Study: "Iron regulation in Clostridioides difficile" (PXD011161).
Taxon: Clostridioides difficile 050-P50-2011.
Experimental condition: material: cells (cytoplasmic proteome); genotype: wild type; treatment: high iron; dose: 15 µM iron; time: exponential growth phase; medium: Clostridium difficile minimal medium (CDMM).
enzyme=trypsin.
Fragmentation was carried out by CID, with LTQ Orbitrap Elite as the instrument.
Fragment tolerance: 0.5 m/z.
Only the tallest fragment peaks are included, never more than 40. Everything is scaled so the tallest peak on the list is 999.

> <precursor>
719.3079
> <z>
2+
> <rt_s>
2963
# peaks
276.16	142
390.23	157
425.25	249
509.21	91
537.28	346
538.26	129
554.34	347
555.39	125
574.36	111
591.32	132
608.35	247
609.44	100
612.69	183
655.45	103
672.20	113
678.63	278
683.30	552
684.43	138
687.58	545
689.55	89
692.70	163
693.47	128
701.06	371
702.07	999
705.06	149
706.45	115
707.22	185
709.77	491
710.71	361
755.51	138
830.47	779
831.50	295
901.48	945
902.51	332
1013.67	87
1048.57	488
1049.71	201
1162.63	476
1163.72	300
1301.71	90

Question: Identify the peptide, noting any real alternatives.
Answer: M[Oxidation]QNFAFEESYR
Certainty: very strong, 99%
Other possibilities: none close

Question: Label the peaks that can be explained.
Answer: 276.16 [b2], 390.23 [b3], 425.25 [y3], 509.21 [a4], 537.28 [b4], 538.26 [b4 13C], 554.34 [y4], 555.39 [y4 13C], 591.32 [b5-17], 608.35 [b5], 609.44 [b5 13C], 683.30 [y5], 684.43 [y5 13C], 755.51 [b6], 830.47 [y6], 831.50 [y6 13C], 901.48 [y7], 902.51 [y7 13C], 1048.57 [y8], 1049.71 [y8 13C], 1162.63 [y9], 1163.72 [y9 13C]

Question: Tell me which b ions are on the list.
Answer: b2, b3, b4, b5 and b6.